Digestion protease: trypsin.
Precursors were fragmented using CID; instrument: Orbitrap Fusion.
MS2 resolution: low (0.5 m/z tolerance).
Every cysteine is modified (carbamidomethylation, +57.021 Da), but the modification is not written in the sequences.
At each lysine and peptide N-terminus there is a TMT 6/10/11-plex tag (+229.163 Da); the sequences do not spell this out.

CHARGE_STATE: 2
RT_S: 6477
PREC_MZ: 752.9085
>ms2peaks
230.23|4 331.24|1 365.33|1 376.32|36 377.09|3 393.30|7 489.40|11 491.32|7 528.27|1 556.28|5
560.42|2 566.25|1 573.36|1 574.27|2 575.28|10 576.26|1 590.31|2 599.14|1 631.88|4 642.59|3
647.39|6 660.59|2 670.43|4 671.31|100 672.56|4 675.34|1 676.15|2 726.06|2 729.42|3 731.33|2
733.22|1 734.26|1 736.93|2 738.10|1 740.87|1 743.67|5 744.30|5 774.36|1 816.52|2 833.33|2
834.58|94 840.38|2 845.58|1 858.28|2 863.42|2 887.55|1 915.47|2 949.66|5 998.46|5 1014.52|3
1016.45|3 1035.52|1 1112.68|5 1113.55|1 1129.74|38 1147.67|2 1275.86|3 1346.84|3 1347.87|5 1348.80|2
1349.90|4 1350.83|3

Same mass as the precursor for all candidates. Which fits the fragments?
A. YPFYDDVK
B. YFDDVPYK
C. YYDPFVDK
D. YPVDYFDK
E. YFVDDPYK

Option C: YYDPFVDK. b and y ion matches: 6 for A, 4 for B, 12 for C, 6 for D and 4 for E.

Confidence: 0.99
Interpreted peaks:
y1	376.32
y2	491.32
y3	590.31
y5	834.58
y6	949.66
y7	1112.68
b1	393.30
b2	556.28
b3	671.31
b5	915.47
b6	1014.52
b7	1129.74
y7 isotope	1113.55